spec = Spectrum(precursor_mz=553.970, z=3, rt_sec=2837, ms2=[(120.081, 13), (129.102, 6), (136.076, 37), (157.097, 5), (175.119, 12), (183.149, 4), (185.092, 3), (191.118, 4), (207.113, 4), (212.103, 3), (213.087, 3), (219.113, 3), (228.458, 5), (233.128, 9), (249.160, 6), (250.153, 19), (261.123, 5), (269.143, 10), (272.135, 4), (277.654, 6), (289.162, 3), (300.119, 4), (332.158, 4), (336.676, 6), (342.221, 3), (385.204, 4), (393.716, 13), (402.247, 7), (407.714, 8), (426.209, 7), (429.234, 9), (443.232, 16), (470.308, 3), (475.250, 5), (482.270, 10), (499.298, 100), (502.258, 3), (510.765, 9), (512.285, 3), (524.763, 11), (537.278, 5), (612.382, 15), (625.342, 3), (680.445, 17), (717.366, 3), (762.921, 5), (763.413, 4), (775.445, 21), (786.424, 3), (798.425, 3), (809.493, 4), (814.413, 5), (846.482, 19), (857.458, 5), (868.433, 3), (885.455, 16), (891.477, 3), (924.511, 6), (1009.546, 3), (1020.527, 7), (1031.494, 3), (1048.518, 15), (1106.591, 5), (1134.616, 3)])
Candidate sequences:
- KGRPDPYAYIPLNR (prob. 0.99)
Molecular formula: C76H118N22O20
Bonds covered: 10 of 13
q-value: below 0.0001
Matched peaks:
  499.30 y4
  136.08 imm. Y
  775.45 y6
  250.15 y4++
  846.48 y7
  885.46 b8
  443.23 b8++
  1048.52 b9
  612.38 y5
  175.12 y1
  524.76 b9++
  482.27 y4-NH3
  269.14 b5-NH3++
  233.13 internal-PY-CO
  407.71 b7++
  1020.53 a9
  402.25 y3
  426.21 internal-GRPD
  277.65 b5++
  1106.59 y9
  537.28 b5-NH3
  261.12 internal-PY
  814.41 b7
  857.46 a8
  272.14 y2-NH3
  332.16 internal-PYA
  868.43 b8-NH3
  213.09 internal-PD
  1031.49 b9-NH3
  786.42 a7
  1009.55 y8
  342.22 b3
  289.16 y2
Probably co-isolated: SPDEPLPVVR (2+), giving b2 185.09, b3 300.12, y4 470.31, y6 680.45, y8 924.51

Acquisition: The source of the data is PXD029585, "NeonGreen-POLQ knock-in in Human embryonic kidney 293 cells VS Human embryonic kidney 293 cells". Species sampled: Homo sapiens. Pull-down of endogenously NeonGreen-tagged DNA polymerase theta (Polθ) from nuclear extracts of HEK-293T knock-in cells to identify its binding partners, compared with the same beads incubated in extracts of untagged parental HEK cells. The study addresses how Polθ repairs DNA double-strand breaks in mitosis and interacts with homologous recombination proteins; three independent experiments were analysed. Sample conditions: strain: HEK-293T; material: nuclear extract; extract: mNeonGreen-Trap immunoprecipitation. The peptides come from proteins digested with trypsin. The spectra come from Orbitrap Exploris 480, and fragmentation was by HCD.